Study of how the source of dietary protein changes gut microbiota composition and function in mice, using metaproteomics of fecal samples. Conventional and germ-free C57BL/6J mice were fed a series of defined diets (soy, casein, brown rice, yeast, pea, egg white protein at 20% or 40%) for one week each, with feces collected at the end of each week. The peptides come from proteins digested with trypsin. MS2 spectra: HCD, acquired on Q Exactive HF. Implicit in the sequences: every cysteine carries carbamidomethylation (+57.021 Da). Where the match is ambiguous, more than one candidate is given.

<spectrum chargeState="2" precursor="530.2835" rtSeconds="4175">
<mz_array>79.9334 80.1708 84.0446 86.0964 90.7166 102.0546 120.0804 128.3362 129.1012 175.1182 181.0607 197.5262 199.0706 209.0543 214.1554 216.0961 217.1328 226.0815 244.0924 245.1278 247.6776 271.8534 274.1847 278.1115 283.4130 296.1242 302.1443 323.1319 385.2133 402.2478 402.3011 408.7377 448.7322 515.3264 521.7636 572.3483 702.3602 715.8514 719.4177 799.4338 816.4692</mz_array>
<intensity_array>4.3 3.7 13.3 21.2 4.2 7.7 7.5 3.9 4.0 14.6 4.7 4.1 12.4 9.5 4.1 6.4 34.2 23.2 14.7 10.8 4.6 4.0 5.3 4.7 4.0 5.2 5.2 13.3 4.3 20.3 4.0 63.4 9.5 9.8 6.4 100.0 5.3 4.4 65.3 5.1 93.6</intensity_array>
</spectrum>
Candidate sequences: {"ENPFGIQVR": 0.99}
Mods: none
Calculated monoisotopic mass: 1058.5509 Da
Mass error: +1.5 ppm
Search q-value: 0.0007
Precursor neutral mass: 1058.552 Da
Annotated peaks: 572.3483 y5, 816.4692 y7, 719.4177 y6, 408.7377 y7++, 217.1328 int(PF-CO), 226.0815 b2-H2O, 86.0964 Imm-L/I, 402.2478 y3, 244.0924 b2, 175.1182 y1, 84.0446 Imm-E-H2O, 323.1319 b3-H2O, 245.1278 int(PF), 515.3264 y4, 102.0546 a1, 120.0804 Imm-F, 216.0961 a2, 521.7636 parent-NH3++, 274.1847 y2, 385.2133 y3-NH3